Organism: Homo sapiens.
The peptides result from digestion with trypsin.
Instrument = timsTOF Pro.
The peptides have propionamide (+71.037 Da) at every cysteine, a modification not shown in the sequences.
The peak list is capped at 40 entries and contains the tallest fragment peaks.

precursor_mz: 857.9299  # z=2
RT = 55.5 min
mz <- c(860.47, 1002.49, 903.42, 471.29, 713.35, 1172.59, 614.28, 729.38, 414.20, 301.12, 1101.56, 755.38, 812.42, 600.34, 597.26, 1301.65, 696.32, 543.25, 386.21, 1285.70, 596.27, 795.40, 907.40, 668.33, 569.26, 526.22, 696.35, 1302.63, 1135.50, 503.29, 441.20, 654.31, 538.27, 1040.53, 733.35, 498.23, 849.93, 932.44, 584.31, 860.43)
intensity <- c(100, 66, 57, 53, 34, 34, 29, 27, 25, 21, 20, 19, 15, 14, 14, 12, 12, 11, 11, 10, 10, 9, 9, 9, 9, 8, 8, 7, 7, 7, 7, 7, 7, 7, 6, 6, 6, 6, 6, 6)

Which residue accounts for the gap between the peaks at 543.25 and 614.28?
Peak-to-peak difference 71.03; matches alanine (A), residue mass 71.04.

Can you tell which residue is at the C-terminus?
Lysine, symbol K.

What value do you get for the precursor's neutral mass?
1713.845 Da; that is (m/z − 1.00728) times 2.

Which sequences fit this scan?
#1 GENLEAVVCEEPQVK (0.99)

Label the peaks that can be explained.
- 301.12: b3
- 386.21: a4
- 414.20: b4
- 471.29: y4
- 526.22: b5-NH3
- 543.25: b5
- 596.27: b6-H2O
- 597.26: b6-NH3
- 600.34: y5
- 614.28: b6
- 696.32: b7-NH3
- 713.35: b7
- 729.38: y6
- 795.40: b8-NH3
- 812.42: b8
- 903.42: y7
- 1002.49: y8
- 1101.56: y9
- 1172.59: y10
- 1301.65: y11

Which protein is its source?
CD99 antigen-like protein 2 (CD99L2, Q8TCZ2), residues 228 to 242.

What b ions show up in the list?
b3, b4, b5, b6, b7 and b8.